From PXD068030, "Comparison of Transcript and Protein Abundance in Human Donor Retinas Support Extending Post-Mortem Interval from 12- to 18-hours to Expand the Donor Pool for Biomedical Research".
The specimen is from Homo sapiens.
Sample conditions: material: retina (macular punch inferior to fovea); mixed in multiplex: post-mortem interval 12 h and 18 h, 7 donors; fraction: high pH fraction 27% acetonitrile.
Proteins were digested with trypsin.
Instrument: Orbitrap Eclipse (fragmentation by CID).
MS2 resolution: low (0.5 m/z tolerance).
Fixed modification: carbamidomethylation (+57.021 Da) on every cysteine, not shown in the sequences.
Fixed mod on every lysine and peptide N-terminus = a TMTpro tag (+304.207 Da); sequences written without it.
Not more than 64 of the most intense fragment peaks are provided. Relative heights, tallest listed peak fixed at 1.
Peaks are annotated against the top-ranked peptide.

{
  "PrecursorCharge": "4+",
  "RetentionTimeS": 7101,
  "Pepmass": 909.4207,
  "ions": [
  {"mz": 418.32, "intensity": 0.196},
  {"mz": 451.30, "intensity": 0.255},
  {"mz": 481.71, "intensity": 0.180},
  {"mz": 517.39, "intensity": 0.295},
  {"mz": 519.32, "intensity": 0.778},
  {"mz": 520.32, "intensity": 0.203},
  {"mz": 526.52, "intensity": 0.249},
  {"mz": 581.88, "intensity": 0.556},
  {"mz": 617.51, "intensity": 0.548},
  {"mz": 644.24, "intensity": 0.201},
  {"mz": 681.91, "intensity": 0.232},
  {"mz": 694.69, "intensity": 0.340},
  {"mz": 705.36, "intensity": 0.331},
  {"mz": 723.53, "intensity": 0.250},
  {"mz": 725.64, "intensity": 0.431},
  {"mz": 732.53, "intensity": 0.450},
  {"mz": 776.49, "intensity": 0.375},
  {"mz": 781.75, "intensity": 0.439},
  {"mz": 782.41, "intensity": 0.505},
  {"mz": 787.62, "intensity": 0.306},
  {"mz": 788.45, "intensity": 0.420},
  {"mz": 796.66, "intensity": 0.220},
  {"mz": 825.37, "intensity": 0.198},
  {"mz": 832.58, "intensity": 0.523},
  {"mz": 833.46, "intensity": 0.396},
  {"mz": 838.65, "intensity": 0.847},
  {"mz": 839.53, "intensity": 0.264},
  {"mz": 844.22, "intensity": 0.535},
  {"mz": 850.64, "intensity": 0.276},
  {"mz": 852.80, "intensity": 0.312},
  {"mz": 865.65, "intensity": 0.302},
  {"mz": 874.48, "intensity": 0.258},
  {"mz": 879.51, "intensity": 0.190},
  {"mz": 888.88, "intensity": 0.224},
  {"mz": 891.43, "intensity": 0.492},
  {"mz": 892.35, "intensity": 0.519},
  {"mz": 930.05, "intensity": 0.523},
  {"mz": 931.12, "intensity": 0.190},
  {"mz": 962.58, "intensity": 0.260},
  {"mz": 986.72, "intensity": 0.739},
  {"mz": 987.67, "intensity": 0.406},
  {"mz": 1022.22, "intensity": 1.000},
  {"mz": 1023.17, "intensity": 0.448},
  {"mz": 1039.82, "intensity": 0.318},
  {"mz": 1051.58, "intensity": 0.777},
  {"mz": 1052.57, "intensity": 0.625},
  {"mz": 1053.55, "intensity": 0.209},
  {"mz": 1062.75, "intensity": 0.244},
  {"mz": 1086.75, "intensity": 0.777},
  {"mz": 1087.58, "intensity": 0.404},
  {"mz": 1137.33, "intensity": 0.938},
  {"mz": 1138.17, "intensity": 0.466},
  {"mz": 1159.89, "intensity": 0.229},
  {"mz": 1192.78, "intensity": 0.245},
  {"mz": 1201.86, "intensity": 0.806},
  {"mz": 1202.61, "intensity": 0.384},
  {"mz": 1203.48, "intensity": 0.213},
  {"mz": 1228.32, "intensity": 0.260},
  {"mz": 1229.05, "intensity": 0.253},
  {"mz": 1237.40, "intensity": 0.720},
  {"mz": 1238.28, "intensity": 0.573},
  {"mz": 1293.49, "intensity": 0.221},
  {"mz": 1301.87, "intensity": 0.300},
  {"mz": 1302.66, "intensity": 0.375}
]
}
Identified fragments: 930.05 is y14++, 986.72 is y15++, 1022.22 is y16++, 1086.75 is y17++, 1137.33 is y18++, 1201.86 is y19++, 1237.40 is y20++, 825.37 is y20+++, 1301.87 is y21++, 1039.82 is y26+++, 418.32 is b1+, 519.32 is b2+, 962.58 is b6+, 517.39 is b7++, 888.88 is b14++, 681.91 is y16+++ or b10++, 520.32 is b2+ iso1
Plausible peptides:
* LTPGCEAEAETEAICFFVQQFTDMEHNR (confidence 0.99)
Modified residues: only the fixed ones
Molecular formula: C150[13C]7H237N39[15N]2O52S3
Monoisotopic mass: 3633.6499 Da
Explained intensity: 33%
Backbone bonds with an ion: 11 of 27
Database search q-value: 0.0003
Protein match: Fatty acid synthase (FASN, P49327)
Observed mass: 3633.654 Da
Stretches of unproven order: P3-E6, C15-R28